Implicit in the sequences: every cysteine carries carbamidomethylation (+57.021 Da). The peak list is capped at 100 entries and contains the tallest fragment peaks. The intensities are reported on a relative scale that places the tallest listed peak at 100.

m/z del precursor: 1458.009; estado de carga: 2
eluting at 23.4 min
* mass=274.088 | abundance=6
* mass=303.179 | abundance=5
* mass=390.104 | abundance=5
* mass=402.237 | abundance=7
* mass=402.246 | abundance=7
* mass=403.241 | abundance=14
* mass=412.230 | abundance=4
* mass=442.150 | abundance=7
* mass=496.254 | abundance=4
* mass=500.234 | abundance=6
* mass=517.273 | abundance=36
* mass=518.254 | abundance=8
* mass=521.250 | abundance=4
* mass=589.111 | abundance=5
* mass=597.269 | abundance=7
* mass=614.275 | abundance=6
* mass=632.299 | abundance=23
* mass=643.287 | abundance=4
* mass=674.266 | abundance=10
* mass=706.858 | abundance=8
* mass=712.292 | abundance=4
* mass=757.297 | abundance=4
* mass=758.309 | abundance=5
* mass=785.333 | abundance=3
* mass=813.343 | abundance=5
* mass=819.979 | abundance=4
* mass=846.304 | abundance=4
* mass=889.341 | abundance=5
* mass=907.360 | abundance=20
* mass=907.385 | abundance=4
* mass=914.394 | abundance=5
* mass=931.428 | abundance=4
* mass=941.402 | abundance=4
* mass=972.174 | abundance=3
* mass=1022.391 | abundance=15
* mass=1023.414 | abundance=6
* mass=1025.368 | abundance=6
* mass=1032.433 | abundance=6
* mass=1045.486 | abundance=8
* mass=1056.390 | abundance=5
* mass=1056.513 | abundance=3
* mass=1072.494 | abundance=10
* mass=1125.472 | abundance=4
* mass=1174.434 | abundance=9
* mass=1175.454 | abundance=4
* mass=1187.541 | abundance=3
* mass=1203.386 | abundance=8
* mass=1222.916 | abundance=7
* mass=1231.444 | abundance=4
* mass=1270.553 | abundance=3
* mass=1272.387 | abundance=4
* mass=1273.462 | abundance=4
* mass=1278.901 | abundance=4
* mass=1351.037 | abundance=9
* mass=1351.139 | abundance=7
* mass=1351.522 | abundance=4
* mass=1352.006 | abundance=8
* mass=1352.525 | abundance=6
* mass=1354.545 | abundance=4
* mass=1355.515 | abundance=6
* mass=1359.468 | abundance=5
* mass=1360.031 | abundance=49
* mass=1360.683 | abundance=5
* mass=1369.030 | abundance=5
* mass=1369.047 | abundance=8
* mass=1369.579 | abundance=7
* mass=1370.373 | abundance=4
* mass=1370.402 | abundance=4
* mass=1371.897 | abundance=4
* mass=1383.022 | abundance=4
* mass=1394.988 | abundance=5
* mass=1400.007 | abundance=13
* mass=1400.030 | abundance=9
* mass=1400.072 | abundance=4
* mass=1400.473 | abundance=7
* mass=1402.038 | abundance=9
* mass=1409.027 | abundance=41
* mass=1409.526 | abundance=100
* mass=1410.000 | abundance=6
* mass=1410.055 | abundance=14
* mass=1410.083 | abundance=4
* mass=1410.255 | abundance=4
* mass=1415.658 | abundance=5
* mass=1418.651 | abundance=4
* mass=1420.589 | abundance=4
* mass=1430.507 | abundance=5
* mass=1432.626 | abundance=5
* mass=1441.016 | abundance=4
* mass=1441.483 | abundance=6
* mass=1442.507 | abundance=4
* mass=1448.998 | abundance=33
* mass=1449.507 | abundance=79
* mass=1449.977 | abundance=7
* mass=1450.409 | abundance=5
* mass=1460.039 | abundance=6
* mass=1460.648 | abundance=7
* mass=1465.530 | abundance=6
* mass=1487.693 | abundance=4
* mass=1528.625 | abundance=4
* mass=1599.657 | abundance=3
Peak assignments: 303.18 [y2 +QR] | 402.25 [y3 +V] | 517.27 [y4 +D] | 632.30 [y5 +D] | 907.36 [y7 +CD] | 1022.39 [y8 +D] | 1370.40 [y10 +S[Phospho]T[Phospho]] | 674.27 [b7] | 1072.49 [b10 +REL] | 889.34 [y7-H2O] | 1273.46 [y21-H3PO4(2+)] | 813.34 [b8-NH3] | 941.40 [b9-H2O] | 1528.63 [b14-NH3] | 1409.03 [p-H3PO4(2+)] | 1449.00 [p-H2O(2+)] | 1449.51 [p-NH3(2+)] | 1409.53 [p-H3PO4(2+) 13C]
Match: EAAAESDRELNEDDS[Phospho]T[Phospho]DCDDDVQR (fairly high, 90%)
Mods: phosphorylation on S15 and phosphorylation on T16; Elemental formula: C104H165N33O59P2S; Bond coverage: 9 of 23; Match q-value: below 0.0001; From protein: E3 ubiquitin-protein ligase RNF139 (RNF139, Q8WU17); Taxon: Homo sapiens; Measured neutral mass: 2914.003 Da

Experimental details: The sample was sourced from Homo sapiens. Digestion of the proteins employed trypsin. What were the spectra measured on? autoflex.